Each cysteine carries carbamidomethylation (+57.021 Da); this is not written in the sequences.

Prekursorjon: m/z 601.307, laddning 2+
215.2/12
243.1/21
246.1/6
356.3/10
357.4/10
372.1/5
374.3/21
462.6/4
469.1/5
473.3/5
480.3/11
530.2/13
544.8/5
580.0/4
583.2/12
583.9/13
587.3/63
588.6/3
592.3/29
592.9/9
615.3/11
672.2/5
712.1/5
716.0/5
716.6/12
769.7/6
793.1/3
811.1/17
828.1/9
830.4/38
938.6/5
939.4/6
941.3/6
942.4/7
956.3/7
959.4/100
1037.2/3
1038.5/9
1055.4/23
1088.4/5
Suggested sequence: LEENEGGVQVK
Match confidence: very high, 99%
Mods: none | Elemental formula: C50H84N14O20 | Explained intensity: 78% | Organism: Oryza sativa | Measured neutral mass: 1200.599 Da
Ions assigned:
a2	215.2
b2	243.1
y2	246.1
y3-H2O	356.3
b3	372.1
y3	374.3
b4-NH3	469.1
y4	473.3
y9 2+	480.3
y5	530.2
y10 2+	544.8
y6	587.3
precursor-H2O 2+	592.3
b5	615.3
b6	672.2
b7-NH3	712.1
y8	830.4
b9-NH3	939.4
y9-NH3	942.4
b9	956.3
y9	959.4
b10-NH3	1038.5
b10	1055.4
y10	1088.4

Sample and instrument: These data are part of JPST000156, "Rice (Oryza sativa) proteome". The sample material stems from Oryza sativa. Conditions of this sample: material: undifferentiated cultured cells; extract: tryptic digest; fraction: SCX fraction 1. The proteins were cleaved with trypsin. MS instrument: LTQ Orbitrap. The fragment scans are low resolution (about ±0.5 m/z).